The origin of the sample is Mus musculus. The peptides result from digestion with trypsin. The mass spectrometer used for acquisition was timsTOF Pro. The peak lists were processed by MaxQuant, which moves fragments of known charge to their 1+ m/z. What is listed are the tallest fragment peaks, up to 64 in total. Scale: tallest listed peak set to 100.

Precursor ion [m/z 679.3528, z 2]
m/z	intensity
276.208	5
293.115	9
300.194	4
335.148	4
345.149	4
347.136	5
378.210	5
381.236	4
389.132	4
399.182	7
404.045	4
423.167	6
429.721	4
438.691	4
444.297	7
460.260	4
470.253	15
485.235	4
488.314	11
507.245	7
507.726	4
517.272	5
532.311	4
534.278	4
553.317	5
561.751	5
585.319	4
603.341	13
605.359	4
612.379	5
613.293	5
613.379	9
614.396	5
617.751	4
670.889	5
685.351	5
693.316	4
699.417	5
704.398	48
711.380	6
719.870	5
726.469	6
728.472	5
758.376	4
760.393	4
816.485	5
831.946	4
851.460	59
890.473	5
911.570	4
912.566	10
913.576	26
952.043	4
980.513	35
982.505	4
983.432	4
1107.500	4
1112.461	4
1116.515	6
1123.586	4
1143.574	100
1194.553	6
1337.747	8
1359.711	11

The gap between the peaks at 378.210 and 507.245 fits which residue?
Observed difference: 129.035. Matching residue: glutamate (E). Residue mass: 129.043.

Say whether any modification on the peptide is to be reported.
Negative.

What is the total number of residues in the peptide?
Its length is 11 residues.

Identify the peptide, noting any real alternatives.
TIYEFTDTVIR
Match confidence: 99%

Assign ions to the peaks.
488.314 (y4), 603.341 (y5), 704.398 (y6), 851.460 (y7), 980.513 (y8), 1143.574 (y9), 378.210 (b3), 507.245 (b4), 293.115 (YE internal)

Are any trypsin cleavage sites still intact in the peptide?
There are none.

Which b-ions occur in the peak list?
b3 and b4.

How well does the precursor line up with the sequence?
Error in ppm: -1.1 (calculated m/z 679.3535).